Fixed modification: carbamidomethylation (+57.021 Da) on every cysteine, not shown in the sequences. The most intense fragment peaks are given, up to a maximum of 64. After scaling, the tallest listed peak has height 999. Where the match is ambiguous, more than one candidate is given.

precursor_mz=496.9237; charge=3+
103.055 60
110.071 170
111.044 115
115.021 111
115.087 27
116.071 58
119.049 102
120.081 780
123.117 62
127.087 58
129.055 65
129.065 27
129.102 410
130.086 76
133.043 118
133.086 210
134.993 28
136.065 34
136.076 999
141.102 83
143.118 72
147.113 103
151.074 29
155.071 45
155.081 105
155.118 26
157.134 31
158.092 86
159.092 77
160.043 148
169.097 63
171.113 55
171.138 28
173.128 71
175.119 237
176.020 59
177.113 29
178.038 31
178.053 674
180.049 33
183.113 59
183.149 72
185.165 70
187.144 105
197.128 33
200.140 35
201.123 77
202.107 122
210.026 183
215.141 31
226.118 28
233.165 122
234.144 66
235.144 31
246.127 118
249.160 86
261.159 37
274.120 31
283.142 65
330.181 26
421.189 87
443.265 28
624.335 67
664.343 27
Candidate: FICIYPAYLNSK (confidence 90%)
Calculated mass: 1487.7483 Da
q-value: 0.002
Observed mass: 1487.749 Da
Marked peaks:
  136.076 imm(Y)
  120.081 imm(F)
  129.102 y1-H2O+
  233.165 a2+
  133.043 imm(C(cam))
  147.113 y1+
  421.189 b3+
  130.086 y1-NH3+
  624.335 y5+
  234.144 y2+
  261.159 b2+
  443.265 y4-H2O+

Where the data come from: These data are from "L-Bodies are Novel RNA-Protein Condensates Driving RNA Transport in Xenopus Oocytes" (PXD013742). Species of origin: Xenopus laevis. Recorded for this sample: material: oocyte lysate, cross-linked, size-exclusion void-volume fractions; time: stage II oocyte; treatment: control IgG immunoprecipitation. The sample was digested using trypsin. Acquired on Q Exactive.